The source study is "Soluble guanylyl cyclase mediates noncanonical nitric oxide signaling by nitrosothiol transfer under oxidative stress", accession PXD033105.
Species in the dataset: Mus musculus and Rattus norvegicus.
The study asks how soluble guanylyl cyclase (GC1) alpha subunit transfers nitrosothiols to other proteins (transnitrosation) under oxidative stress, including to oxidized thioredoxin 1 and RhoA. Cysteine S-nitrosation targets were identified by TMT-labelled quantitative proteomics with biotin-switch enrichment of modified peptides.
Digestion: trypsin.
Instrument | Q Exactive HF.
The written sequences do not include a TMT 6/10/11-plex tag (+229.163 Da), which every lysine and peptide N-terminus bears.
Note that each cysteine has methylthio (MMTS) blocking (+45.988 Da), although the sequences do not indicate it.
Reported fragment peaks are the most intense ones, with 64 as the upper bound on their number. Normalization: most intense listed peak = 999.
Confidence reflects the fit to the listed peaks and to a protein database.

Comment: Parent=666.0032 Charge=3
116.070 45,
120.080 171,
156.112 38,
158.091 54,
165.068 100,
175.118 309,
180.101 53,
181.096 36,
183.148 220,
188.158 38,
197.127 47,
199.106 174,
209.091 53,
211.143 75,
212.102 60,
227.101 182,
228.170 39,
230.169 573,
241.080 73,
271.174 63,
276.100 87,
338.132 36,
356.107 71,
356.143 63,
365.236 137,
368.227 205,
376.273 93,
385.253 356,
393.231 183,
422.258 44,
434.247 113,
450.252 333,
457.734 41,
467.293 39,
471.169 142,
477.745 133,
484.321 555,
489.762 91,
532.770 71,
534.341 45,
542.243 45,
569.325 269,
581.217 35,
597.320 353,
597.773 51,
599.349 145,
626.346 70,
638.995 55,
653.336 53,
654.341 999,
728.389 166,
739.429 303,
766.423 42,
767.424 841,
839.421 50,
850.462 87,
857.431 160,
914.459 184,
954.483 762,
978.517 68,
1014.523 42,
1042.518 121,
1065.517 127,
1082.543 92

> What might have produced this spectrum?
YGFGLM(+15.99)QPEEDVPIR, probability 99%

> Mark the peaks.
120.080,immonium F
158.091,y(1)-17
175.118,y(1)
183.148,int(PI-28)
197.127,int(VP)
199.106,int(PE-28)
209.091,int(PE-18)
211.143,int(PI)
227.101,int(PE)
230.169,cleaved tag
271.174,y(2)-17
276.100,int(M(+15.99)Q)
338.132,int(PEE-18)
356.143,int(PEE)
365.236,a(1)
368.227,y(3)-17
385.253,y(3)
393.231,b(1)
422.258,a(2)
450.252,b(2)
467.293,y(4)-17
471.169,int(PEED)
477.745,y(8)^2+
484.321,y(4)
532.770,y(9)-18^2+
569.325,a(3)
597.320,b(3)
599.349,y(5)
626.346,a(4)
654.341,b(4)
728.389,y(6)
739.429,a(5)
767.424,b(5)
839.421,y(7)-18
850.462,b(6)-64
857.431,y(7)
914.459,b(6)
954.483,y(8)
978.517,b(7)-64
1014.523,a(7)
1042.518,b(7)
1065.517,y(9)-17
1082.543,y(9)

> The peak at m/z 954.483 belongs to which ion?
The peak at m/z 954.483 is assigned to y(8), which represents the last 8 residues (PEEDVPIR), charge 1+.